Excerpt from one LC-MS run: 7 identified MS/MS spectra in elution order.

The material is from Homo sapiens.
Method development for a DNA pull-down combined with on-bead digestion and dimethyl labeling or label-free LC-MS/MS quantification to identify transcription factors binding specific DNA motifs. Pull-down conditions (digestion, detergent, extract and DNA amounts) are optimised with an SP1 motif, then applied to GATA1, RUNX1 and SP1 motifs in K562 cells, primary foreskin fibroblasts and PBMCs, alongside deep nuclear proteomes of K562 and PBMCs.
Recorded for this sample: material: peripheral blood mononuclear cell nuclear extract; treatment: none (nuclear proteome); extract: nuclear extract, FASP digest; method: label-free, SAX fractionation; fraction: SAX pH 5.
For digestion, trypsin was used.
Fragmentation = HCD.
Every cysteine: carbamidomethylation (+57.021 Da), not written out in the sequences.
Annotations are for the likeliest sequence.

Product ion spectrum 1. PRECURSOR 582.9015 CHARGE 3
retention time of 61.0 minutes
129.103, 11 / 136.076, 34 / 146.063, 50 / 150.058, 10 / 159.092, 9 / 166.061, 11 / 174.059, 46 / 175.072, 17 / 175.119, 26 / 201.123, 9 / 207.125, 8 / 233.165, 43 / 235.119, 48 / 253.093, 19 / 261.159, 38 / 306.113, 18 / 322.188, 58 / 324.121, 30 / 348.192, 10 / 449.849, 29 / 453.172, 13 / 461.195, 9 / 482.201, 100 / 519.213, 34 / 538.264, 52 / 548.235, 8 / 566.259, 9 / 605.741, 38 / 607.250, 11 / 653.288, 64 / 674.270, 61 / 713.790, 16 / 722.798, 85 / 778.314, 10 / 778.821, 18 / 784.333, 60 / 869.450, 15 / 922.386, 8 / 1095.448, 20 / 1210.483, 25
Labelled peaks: a1 146.063; b1 174.059; int(SS) 175.072; y1 175.119; int(PH-CO) 207.125; int(PH) 235.119; int(HD) 253.093; y2 322.188; y11³⁺ 449.849; y7²⁺ 461.195; y12³⁺ 482.201; y4 538.264; y9²⁺ 548.235; y10²⁺ 605.741; y5 653.288; y11²⁺ 674.270; y12-H2O²⁺ 713.790; y12²⁺ 722.798; y13-H2O²⁺ 778.314; y13-NH3²⁺ 778.821; y6 784.333; y9 1095.448; y10 1210.483
Possible sequences:
1. (+42.01)-MEPHDSSHMDSEFR, 0.99

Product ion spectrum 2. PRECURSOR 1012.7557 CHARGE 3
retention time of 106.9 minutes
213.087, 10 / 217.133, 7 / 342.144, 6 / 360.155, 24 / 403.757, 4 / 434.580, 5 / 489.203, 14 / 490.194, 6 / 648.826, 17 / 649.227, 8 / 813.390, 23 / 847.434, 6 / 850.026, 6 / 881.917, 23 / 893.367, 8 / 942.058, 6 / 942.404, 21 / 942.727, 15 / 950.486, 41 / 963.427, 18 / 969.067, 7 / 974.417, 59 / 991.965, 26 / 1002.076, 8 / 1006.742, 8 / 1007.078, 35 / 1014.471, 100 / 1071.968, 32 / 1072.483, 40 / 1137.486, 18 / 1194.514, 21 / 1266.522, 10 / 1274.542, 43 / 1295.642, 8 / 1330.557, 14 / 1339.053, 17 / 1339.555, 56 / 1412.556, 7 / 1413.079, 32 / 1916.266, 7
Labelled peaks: b2 213.087; b3-H2O 342.144; b3 360.155; b4 489.203; b5 649.227; y13²⁺ 813.390; y7 847.434; y14²⁺ 881.917; y22³⁺ 942.058; y16²⁺ 991.965; p-H2O³⁺ 1006.742; p-NH3³⁺ 1007.078; y17²⁺ 1071.968; y18²⁺ 1137.486; y19²⁺ 1194.514; y20²⁺ 1274.542; y10 1295.642; y21-NH3²⁺ 1330.557; y21²⁺ 1339.053
Possible sequences:
1. DPFECNMCGYHSQDRYEFSSHITR, 0.90

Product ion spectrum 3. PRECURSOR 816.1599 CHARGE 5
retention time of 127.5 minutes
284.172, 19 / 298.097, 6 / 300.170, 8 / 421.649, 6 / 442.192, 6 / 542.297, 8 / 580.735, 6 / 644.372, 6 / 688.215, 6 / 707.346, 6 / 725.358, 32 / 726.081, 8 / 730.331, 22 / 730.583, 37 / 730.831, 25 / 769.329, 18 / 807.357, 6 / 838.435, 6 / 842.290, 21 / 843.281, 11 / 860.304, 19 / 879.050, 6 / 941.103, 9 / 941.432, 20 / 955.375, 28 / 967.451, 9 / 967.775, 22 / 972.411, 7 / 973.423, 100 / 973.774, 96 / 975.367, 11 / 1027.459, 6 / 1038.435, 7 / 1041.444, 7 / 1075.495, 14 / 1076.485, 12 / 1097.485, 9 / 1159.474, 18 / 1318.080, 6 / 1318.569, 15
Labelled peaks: y2 284.172; b2 298.097; int(LW) 300.170; b7-H2O²⁺ 421.649; int(PQTD) 442.192; b5 688.215; y6-H2O 707.346; y6 725.358; y7 838.435; b7-H2O 842.290; b7 860.304; y24³⁺ 941.103; y24³⁺+i 941.432; b8-H2O 955.375; y25³⁺ 973.423; b18²⁺ 1041.444; y18²⁺ 1075.495; b9 1159.474
Possible sequences:
1. CHTCEATLWPGGYEQHPGDGHFYCLQHLPQTDHK, 0.90

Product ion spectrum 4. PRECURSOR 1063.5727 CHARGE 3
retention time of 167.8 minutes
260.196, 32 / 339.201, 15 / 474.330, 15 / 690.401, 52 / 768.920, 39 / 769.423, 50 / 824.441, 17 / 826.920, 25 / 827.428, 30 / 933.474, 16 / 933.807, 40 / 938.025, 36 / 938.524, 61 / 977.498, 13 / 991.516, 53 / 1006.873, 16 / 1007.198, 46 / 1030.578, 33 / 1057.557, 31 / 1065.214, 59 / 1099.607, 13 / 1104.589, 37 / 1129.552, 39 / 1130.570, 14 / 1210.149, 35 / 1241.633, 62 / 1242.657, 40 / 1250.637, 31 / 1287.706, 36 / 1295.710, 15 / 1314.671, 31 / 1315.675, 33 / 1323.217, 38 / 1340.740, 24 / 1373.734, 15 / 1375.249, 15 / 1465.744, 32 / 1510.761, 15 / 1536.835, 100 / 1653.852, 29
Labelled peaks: y2 260.196; int(PLQ) 339.201; y4 474.330; y6 690.401; y13²⁺ 768.920; y13²⁺+i 769.423; y14-NH3²⁺ 824.441; b17²⁺ 826.920; b17²⁺+i 827.428; y16²⁺ 938.025; y16²⁺+i 938.524; y8 991.516; y28³⁺ 1006.873; y18²⁺ 1030.578; p-H2O³⁺ 1057.557; b22²⁺ 1099.607; y9 1104.589; b12 1129.552; y10 1241.633; y23²⁺ 1287.706; b14 1314.671; b14+i 1315.675; y24²⁺ 1323.217; y11 1340.740; y25²⁺ 1373.734; y13 1536.835
Possible sequences:
1. VASGQTAGVDKDGKPLQPVVHIWDSETLLK, 0.90

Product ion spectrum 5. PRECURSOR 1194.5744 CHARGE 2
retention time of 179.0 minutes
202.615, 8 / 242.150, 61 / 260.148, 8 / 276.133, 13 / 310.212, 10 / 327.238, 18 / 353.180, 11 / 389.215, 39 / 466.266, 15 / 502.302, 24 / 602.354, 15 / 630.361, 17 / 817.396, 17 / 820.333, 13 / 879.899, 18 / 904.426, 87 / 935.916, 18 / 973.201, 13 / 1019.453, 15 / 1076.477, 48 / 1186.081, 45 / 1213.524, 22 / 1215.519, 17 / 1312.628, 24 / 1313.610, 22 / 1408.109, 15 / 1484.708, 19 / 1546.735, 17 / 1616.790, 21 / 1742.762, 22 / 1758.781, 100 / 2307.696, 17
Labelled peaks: b3 242.150; int(FQ) 276.133; int(LFQ) 389.215; b5 502.302; b6 630.361; y8 817.396; y17²⁺ 879.899; y9 904.426; y10 1019.453; y11 1076.477; y12 1213.524; b14 1484.708; y17 1758.781
Possible sequences:
1. LGALFQPDSFVHGN(+0.98)SGAGNNWAK, 0.90

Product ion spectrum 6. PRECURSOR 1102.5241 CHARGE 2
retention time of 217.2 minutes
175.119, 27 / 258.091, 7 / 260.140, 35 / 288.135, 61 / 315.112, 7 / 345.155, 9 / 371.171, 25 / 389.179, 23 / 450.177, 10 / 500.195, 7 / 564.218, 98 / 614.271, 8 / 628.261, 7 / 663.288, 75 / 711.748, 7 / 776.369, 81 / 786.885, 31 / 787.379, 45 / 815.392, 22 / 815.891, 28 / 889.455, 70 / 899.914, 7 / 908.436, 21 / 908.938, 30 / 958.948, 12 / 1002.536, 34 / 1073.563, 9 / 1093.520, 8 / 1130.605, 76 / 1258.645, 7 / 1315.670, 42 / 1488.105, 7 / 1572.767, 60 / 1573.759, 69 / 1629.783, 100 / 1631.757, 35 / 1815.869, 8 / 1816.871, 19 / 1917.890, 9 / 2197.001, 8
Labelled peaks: y1 175.119; int(PC) 258.091; a2 260.140; b2 288.135; int(GPC) 315.112; int(TWG) 345.155; b3-H2O 371.171; b3 389.179; y3 450.177; int(PCGQG) 500.195; y4 564.218; b5-H2O 614.271; y5 663.288; y6 776.369; y14²⁺ 786.885; y15²⁺ 815.392; y15²⁺+i 815.891; y7 889.455; y16-NH3²⁺ 899.914; y16²⁺ 908.436; y16²⁺+i 908.938; y17²⁺ 958.948; y8 1002.536; y9 1073.563; p-H2O²⁺ 1093.520; y10 1130.605; y11 1258.645; y12 1315.670; y14 1572.767; y14+i 1573.759; y15 1629.783; y16 1815.869
Possible sequences:
1. TWTWGPCGQGAILLVNCDR, 0.99

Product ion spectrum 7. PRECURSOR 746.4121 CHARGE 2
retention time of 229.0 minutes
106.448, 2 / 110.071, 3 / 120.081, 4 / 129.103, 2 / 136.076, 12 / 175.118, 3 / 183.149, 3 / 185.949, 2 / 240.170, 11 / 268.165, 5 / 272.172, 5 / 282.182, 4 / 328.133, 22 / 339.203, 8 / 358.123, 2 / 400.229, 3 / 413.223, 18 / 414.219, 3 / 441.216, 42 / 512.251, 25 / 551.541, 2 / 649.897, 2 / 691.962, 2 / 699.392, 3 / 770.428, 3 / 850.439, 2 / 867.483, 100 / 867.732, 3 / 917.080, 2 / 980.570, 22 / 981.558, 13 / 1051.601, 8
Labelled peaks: y1 175.118; int(GPL) 268.165; y2 272.172; int(PLA) 282.182; b3 328.133; int(LQP) 339.203; y3 400.229; a4 413.223; b4 441.216; b5 512.251; y5 699.392; y6 770.428; y7 867.483; y8 980.570; y9 1051.601
Possible sequences:
1. (+42.01)-MGPLALPAWLQPR, 0.99